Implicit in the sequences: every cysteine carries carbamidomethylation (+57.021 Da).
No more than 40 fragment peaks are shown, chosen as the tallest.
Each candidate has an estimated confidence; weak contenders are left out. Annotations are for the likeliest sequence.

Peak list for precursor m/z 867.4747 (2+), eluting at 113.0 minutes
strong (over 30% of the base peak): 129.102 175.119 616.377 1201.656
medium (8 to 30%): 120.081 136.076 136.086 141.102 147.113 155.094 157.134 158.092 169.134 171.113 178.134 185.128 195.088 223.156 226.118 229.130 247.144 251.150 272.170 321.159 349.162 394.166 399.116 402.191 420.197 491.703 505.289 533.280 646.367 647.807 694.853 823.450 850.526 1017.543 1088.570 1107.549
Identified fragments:
175.119 → y1
616.377 → y6
1017.543 → y11
1088.570 → y12
1201.656 → y13
226.118 → b3
420.197 → b5
533.280 → b6
646.367 → b7
158.092 → y1-NH3
402.191 → b5-H2O
141.102 → a2
505.289 → a6
157.134 → LA-CO internal
171.113 → VA internal
185.128 → LA internal
195.088 → GH internal
223.156 → HL-CO internal
251.150 → HL internal
349.162 → PGGH internal
Interpretation: APGGHLLASGAADGTVALR (90%)
Modified residues: none
Elemental formula: C74H124N24O24
Mass error: +7.4 ppm
Explained intensity: 60%
Cleavages seen: 7 of 18
Neutral mass: 1732.935 Da
Termini: one end was not made by the enzyme
Residues whose order the peaks leave open: A1-G3, G4-H5, S9-D13, G14-L18

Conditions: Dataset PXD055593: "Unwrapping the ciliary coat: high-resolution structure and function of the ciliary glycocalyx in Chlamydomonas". Derived from Chlamydomonas reinhardtii. Experimental condition: strain: M32; genotype: wild type; material: isolated cilia. The digesting enzyme was trypsin. The instrument was Q Exactive HF, and the fragmentation method was HCD.